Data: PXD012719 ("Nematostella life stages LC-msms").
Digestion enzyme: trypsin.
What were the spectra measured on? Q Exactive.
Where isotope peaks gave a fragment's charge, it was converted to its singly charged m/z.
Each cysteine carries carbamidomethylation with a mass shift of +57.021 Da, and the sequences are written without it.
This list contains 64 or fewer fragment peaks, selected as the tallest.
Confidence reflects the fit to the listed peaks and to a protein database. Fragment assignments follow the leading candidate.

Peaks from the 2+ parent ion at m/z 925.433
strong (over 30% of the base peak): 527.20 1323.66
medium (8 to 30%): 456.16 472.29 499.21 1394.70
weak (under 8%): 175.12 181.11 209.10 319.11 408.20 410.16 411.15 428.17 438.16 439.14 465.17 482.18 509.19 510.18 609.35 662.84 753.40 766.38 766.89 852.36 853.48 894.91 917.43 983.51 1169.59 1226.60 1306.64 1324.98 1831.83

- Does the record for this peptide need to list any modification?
  Nope.

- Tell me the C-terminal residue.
  That is arginine (R).

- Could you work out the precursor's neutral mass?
  M = (m/z − 1.00728) × 2 = 1848.851 Da.

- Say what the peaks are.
  - y1 +R, 175.12
- y4 +PSL, 472.29
- y5 +H, 609.35
- y7 +GS, 753.40
- y9 +MV, 983.51
- y10 +W, 1169.59
- y11 +G, 1226.60
- y12 +P, 1323.66
- y13 +A, 1394.70
- y14 2+ +H, 766.38
- b3 +CGT, 319.11
- b4 +H, 456.16
- b5 +A, 527.20
- y12-NH3, 1306.64
- b4-H2O, 438.16
- b5-H2O, 509.19
- a4, 428.17
- a5, 499.21
- int(HA-CO), 181.11
- int(HA), 209.10

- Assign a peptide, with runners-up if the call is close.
  CGTHAPGWMVGSHPSLR, probability 99%

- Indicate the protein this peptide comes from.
  Cadherin domain-containing protein (NEMVEDRAFT_v1g207195, A7S5P0), residues 98 to 114 (shared; other genes: 8).

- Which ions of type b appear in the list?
  b3, b4 and b5.